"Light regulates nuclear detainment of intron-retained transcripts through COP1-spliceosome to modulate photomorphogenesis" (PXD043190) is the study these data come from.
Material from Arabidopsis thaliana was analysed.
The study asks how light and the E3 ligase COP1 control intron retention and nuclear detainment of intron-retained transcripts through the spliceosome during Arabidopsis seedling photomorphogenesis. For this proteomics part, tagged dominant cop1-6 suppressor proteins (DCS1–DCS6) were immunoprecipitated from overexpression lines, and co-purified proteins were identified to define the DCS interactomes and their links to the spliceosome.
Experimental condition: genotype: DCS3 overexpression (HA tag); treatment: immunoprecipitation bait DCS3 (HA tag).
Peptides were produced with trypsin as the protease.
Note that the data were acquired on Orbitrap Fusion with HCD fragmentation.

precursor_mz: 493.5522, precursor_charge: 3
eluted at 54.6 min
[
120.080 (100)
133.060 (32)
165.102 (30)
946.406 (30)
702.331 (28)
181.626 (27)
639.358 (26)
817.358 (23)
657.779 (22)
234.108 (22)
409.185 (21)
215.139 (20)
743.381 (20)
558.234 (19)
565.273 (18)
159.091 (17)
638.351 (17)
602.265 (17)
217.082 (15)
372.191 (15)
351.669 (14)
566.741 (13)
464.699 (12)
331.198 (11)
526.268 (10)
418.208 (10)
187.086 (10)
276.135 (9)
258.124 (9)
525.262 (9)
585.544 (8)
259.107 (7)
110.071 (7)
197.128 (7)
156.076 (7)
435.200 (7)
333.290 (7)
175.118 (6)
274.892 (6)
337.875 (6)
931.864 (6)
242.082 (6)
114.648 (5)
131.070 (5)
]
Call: FQAWEDHFNER - 99%
Modifications: none; Elemental formula: C67H87N19O20; Theoretical neutral mass: 1477.6375 Da; Precursor mass error: -1.8 ppm; Intensity explained: 54%; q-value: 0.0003; Measured neutral mass: 1477.635 Da; Order taken from the database: F1-Q2, N9-E10
Matched peaks:
[
120.080 (100) = F immonium
133.060 (32) = none
165.102 (30) = none
946.406 (30) = y(7)
702.331 (28) = y(5)
181.626 (27) = none
639.358 (26) = none
817.358 (23) = y(6)
657.779 (22) = y(10)-NH3++
234.108 (22) = none
409.185 (21) = y(6)++
215.139 (20) = none
743.381 (20) = none
558.234 (19) = y(8)-NH3++
565.273 (18) = y(4)
159.091 (17) = W immonium
638.351 (17) = none
602.265 (17) = y(9)++
217.082 (15) = none
372.191 (15) = none
351.669 (14) = y(5)++
566.741 (13) = y(8)++
464.699 (12) = y(7)-H2O++
331.198 (11) = none
526.268 (10) = none
418.208 (10) = y(3)
187.086 (10) = none
276.135 (9) = b(2)
258.124 (9) = b(2)-H2O
525.262 (9) = none
585.544 (8) = none
259.107 (7) = b(2)-NH3
110.071 (7) = H immonium
197.128 (7) = none
156.076 (7) = none
435.200 (7) = none
333.290 (7) = none
175.118 (6) = y(1)
274.892 (6) = none
337.875 (6) = none
931.864 (6) = none
242.082 (6) = none
114.648 (5) = none
131.070 (5) = none
]